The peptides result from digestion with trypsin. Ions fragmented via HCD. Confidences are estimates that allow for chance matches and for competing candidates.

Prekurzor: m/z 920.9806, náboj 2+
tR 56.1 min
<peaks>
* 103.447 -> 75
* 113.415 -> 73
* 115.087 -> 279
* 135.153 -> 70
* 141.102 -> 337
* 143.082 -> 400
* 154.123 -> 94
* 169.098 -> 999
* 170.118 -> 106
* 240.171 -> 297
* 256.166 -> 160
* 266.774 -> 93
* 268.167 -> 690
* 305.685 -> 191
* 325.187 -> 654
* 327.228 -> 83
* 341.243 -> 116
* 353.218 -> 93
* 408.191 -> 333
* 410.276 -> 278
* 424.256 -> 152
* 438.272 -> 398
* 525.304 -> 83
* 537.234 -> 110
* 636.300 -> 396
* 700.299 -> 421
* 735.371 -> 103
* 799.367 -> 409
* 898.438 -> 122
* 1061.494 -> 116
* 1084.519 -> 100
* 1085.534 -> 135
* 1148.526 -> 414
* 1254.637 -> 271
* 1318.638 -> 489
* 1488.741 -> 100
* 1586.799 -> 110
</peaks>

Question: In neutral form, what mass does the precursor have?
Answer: The calculation (m/z − 1.00728) × 2 returns 1839.947 Da.

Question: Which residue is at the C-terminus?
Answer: K = lysine.

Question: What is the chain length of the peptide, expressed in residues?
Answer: Residue count: 16.

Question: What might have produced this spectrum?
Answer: [+43.0058]-VLPAVGISYVVYENM[+15.9949]K
Confidence in the match: fairly confident, 90%

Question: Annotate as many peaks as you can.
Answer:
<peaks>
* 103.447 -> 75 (?)
* 113.415 -> 73 (?)
* 115.087 -> 279 (a1)
* 135.153 -> 70 (?)
* 141.102 -> 337 (?)
* 143.082 -> 400 (b1)
* 154.123 -> 94 (?)
* 169.098 -> 999 (?)
* 170.118 -> 106 (?)
* 240.171 -> 297 (?)
* 256.166 -> 160 (b2)
* 266.774 -> 93 (?)
* 268.167 -> 690 (int. PAV)
* 305.685 -> 191 (?)
* 325.187 -> 654 (int. PAVG)
* 327.228 -> 83 (?)
* 341.243 -> 116 (?)
* 353.218 -> 93 (b3)
* 408.191 -> 333 (y3)
* 410.276 -> 278 (?)
* 424.256 -> 152 (b4)
* 438.272 -> 398 (int. PAVGI)
* 525.304 -> 83 (int. PAVGIS)
* 537.234 -> 110 (y4)
* 636.300 -> 396 (y5-CH4SO)
* 700.299 -> 421 (y5)
* 735.371 -> 103 (y6-CH4SO)
* 799.367 -> 409 (y6)
* 898.438 -> 122 (y7)
* 1061.494 -> 116 (y8)
* 1084.519 -> 100 (?)
* 1085.534 -> 135 (?)
* 1148.526 -> 414 (y9)
* 1254.637 -> 271 (y11-CH4SO)
* 1318.638 -> 489 (y11)
* 1488.741 -> 100 (y13)
* 1586.799 -> 110 (?)
</peaks>

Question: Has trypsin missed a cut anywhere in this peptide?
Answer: No site was missed.

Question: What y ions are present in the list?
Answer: y3, y4, y5, y6, y7, y8, y9, y11 and y13.

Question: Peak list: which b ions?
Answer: b1, b2, b3 and b4.